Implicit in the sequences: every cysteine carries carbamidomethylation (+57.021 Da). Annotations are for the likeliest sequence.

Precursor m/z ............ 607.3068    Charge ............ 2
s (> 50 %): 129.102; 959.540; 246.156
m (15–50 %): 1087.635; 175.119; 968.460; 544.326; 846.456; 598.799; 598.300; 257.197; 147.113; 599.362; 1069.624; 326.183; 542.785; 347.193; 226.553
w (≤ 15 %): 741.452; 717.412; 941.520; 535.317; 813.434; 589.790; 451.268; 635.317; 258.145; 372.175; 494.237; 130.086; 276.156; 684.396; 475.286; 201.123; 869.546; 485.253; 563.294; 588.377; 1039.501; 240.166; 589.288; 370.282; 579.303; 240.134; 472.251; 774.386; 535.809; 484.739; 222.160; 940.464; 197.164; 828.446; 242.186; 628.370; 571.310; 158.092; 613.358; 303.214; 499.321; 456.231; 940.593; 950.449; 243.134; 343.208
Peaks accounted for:
| m/z | ion |
|---|---|
| 158.092 | y1-NH3 |
| 175.119 | y1 |
| 201.123 | a2 |
| 246.156 | y2 |
| 258.145 | a3 |
| 456.231 | y7-NH3²⁺ |
| 472.251 | y4 |
| 484.739 | b8²⁺ |
| 542.785 | y9²⁺ |
| 579.303 | b5 |
| 598.300 | parent-H2O²⁺ |
| 598.799 | parent-NH3²⁺ |
| 635.317 | y5 |
| 774.386 | y6-NH3 |
| 940.464 | a8 |
| 950.449 | b8-H2O |
| 968.460 | b8 |
| 1039.501 | b9 |
Leading candidate: EVGHRYPEAR 0.98
Modified residues: none; Elemental formula: C52H80N18O16; Precursor error: -0.8 ppm; Share of listed intensity explained: 28%; Backbone bonds with an ion: 5 of 9; Protein's organism: Fervidobacterium pennivorans; Observed mass: 1212.599 Da; Order not fixed by the main ion series: V2-R5, P7-E8

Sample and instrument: In terms of species, the sample is from Fervidobacterium pennivorans DSM 9078. Conditions of this sample: strain: DSM 9078; genome: CP003260. Digestion was done with trypsin. Measured on Orbitrap Exploris 480.